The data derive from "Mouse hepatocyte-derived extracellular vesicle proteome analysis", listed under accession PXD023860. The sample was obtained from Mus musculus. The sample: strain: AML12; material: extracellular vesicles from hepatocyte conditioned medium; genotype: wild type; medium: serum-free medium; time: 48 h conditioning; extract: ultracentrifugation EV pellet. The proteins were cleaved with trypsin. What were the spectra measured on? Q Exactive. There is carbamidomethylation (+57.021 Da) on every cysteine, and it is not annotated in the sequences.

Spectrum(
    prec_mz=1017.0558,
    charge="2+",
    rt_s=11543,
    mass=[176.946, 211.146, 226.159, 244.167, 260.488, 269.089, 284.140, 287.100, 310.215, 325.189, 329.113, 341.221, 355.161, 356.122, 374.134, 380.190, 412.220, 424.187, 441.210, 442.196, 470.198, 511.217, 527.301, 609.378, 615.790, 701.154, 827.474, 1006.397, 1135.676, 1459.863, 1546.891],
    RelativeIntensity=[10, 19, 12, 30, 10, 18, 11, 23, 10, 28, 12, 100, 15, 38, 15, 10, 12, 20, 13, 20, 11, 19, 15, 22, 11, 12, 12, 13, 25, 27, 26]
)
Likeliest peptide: DGNSLSPLNPLVWLWPPK
Conf.: 90%
Mods: none | Formula: C97H145N23O25 | Monoisotopic mass: 2032.0782 Da | Precursor mass error: +9.3 ppm | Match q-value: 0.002 | From protein: Collagen alpha-1(XVIII) chain (Col18a1, P39061) | Measured neutral mass: 2032.097 Da | Stretches of unproven order: D1-N3, P7-N9, P10-L14, P17-K18
Annotation: {"y(2)": 244.167, "y(3)": 341.221, "y(4)": 527.301, "y(9)": 1135.676, "y(12)": 1459.863, "y(13)": 1546.891, "b(3)": 287.100, "b(4)": 374.134, "b(3)-H2O": 269.089, "b(4)-H2O": 356.122, "PL internal": 211.146, "WP internal": 284.140, "PLV internal": 310.215, "PLN internal": 325.189, "SPLN internal": 412.220, "PLVWL internal": 609.378}